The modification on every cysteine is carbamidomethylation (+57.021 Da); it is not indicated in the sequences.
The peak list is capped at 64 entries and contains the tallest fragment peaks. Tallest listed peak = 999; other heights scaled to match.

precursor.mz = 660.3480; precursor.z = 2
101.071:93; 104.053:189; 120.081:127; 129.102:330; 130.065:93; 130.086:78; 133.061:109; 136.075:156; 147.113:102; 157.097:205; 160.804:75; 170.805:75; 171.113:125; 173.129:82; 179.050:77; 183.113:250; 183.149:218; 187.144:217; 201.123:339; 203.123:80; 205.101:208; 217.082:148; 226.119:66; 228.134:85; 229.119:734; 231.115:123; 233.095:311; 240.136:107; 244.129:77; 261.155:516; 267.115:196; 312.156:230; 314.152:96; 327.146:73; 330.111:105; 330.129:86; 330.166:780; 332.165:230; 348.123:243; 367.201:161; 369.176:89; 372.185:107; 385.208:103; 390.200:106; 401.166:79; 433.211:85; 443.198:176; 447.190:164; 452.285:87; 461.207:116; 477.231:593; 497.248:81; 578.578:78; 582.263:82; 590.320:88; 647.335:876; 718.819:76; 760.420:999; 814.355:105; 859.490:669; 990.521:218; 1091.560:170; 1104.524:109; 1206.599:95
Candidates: {"LDTMVLGISENK": "99%"}
Modified residues: none
Calculated monoisotopic mass: 1318.6803 Da
Error: +0.9 ppm
Share of listed intensity explained: 72%
Neutral mass: 1318.681 Da
Residues the ladder does not order: none
Peak assignments:
- 104.053: Imm-M
- 129.102: y1-H2O
- 130.086: y1-NH3
- 147.113: y1
- 171.113: internal LG
- 201.123: a2
- 203.123: internal MV-CO
- 205.101: internal TM-CO
- 217.082: internal DT
- 229.119: b2
- 231.115: internal MV
- 233.095: internal TM
- 244.129: y2-NH3
- 261.155: y2
- 312.156: b3-H2O
- 314.152: internal TMV-H2O
- 330.111: internal DTM-H2O
- 330.166: b3
- 332.165: internal TMV
- 348.123: internal DTM
- 372.185: y3-H2O
- 390.200: y3
- 433.211: a4
- 443.198: b4-H2O
- 447.190: internal DTMV
- 461.207: b4
- 477.231: y4
- 590.320: y5
- 647.335: y6
- 760.420: y7
- 859.490: y8
- 990.521: y9
- 1206.599: y11

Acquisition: Digested with trypsin. Acquired on Q Exactive HF with HCD.